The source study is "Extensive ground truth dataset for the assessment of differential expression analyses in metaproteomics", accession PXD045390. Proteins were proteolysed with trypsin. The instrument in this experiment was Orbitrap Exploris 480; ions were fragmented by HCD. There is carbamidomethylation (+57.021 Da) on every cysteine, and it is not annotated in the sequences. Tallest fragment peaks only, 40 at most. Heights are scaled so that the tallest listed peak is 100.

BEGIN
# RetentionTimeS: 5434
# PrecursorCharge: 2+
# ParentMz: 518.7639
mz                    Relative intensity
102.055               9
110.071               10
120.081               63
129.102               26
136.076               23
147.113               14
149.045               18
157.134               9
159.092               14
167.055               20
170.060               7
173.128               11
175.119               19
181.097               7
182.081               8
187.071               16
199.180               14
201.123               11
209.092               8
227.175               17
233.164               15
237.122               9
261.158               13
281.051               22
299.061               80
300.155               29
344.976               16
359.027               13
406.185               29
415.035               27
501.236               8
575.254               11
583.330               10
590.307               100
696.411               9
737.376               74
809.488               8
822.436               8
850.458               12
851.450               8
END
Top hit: ADLFALACR (99%)
Modified residues: only the fixed ones; Formula: C45H73N13O13S; Calculated monoisotopic mass: 1035.5172 Da; Precursor error: -3.8 ppm; Explained intensity: 45%; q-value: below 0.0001; Precursor neutral mass: 1035.513 Da; Stretches of unproven order: A1-D2, A5-L6, A7-C8
Peak annotations: y1 175.119; y3 406.185; y5 590.307; y6 737.376; y7 850.458; b2 187.071; b3 300.155; LF-28 internal 233.164; LF internal 261.158; imm. F 120.081